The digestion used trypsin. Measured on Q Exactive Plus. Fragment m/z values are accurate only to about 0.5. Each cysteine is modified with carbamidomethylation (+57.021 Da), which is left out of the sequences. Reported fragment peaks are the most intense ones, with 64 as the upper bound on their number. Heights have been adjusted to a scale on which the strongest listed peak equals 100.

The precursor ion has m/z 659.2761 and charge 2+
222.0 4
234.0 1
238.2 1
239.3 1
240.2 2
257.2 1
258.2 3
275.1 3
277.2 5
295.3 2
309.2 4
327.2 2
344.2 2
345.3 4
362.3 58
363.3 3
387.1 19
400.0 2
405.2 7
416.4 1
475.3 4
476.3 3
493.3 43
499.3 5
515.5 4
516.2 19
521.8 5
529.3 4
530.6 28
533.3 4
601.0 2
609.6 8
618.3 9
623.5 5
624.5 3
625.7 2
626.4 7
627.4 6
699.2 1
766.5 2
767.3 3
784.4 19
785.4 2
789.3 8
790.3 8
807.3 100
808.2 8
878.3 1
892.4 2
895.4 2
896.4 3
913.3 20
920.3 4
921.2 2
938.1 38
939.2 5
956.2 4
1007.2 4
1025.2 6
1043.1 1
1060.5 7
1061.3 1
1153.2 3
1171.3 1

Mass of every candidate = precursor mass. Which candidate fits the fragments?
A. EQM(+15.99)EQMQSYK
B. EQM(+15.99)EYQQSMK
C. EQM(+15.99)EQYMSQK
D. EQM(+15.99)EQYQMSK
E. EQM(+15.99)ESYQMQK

C. How many b and y ions match? 8 for A, 8 for B, 12 for C, 9 for D and 9 for E.

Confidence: firm, 99%
Marked peaks:
807.3 b(6)-H2O
362.3 y(3)
493.3 y(4)
530.6 y(8)²⁺
913.3 y(7)
387.1 b(3)-H2O
516.2 b(4)-H2O
784.4 y(6)
808.2 b(6)-H2O M+1
1060.5 y(8)
405.2 b(3)
345.3 y(3)-NH3
475.3 y(4)-H2O
275.1 y(2)
767.3 y(6)-NH3
363.3 y(3) M+1
896.4 y(7)-NH3
785.4 y(6) M+1
240.2 b(2)-H2O
766.5 y(6)-H2O
344.2 y(3)-H2O
257.2 y(2)-H2O
1061.3 y(8) M+1